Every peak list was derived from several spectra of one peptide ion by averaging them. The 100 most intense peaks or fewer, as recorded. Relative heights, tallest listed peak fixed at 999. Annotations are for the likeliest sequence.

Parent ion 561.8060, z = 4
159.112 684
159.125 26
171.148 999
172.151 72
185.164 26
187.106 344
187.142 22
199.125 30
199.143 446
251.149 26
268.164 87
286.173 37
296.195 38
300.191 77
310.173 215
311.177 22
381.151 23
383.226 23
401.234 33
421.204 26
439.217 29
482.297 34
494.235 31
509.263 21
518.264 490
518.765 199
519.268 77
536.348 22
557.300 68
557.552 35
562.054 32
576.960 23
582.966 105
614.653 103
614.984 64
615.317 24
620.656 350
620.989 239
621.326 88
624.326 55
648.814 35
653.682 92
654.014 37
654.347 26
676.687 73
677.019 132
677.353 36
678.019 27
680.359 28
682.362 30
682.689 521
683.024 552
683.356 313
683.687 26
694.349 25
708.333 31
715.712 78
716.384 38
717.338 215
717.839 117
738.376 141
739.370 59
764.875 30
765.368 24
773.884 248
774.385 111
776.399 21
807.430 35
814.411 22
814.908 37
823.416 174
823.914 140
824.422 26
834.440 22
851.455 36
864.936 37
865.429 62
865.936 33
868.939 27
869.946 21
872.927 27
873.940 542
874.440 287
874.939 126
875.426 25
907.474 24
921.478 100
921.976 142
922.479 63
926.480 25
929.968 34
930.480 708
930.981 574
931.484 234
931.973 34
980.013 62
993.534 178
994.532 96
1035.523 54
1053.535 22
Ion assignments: 310.17 y2 +YK, 439.22 y3 +E, 624.33 y5 +GK, 738.38 y6 +N, 851.46 y7 +L, 1053.54 y8 +W(+15.99), 648.81 y10 2+ +QD, 717.34 y11 2+ +H, 773.88 y12 2+ +L, 823.42 y13 2+ +V, 873.94 y14 2+ +T, 582.97 y14 3+, 930.48 y15 2+ +L, 620.66 y15 3+, 980.01 y16 2+ +V, 653.68 y16 3+, 682.69 y17 3+ +S, 715.71 y18 3+ +V, 199.14 b2 +VV, 286.17 b3 +S, 421.20 y3-H2O, 834.44 y7-NH3, 1035.52 y8-H2O, 518.26 y8-H2O 2+, 708.33 y11-H2O 2+, 764.88 y12-H2O 2+, 814.41 y13-H2O 2+, 814.91 y13-NH3 2+, 864.94 y14-H2O 2+, 865.43 y14-NH3 2+, 921.48 y15-H2O 2+, 921.98 y15-NH3 2+, 268.16 b3-H2O, 171.15 a2, 557.30 prec-H2O 4+, 557.55 prec-NH3 4+, 159.11 int(VS-CO), 187.11 int(VS), 251.15 int(LH), 300.19 int(SVL), 381.15 int(HQD), 401.23 int(SVLT), 494.24 int(LHQD), 172.15 a2 iso1, 311.18 y2 iso1, 518.77 y8-H2O 2+ iso1, 519.27 y8-H2O 2+ iso2, 620.99 y15 3+ iso1, 621.33 y15 3+ iso2, 654.01 y16 3+ iso1, 654.35 y16 3+ iso2, 683.02 y17 3+ iso1, 683.36 y17 3+ iso2, 683.69 y17 3+ iso3, 717.84 y11 2+ iso1, 739.37 y6 iso1, 765.37 y12-H2O 2+ iso1, 774.39 y12 2+ iso1, 823.91 y13 2+ iso1, 824.42 y13 2+ iso2, 865.94 y14-NH3 2+ iso1, 874.44 y14 2+ iso1, 874.94 y14 2+ iso2, 922.48 y15-NH3 2+ iso1, 930.98 y15 2+ iso1, 931.48 y15 2+ iso2, 931.97 y15 2+ iso3
Top hit: VVSVLTVLHQDW(+15.99)LNGKEYK, probability 0.98
Elemental formula: C103H162N26O30 | Theoretical neutral mass: 2243.1950 Da | Share of listed intensity explained: 89% | Cleavages seen: 15 of 18

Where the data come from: The data were collected using HCD fragmentation.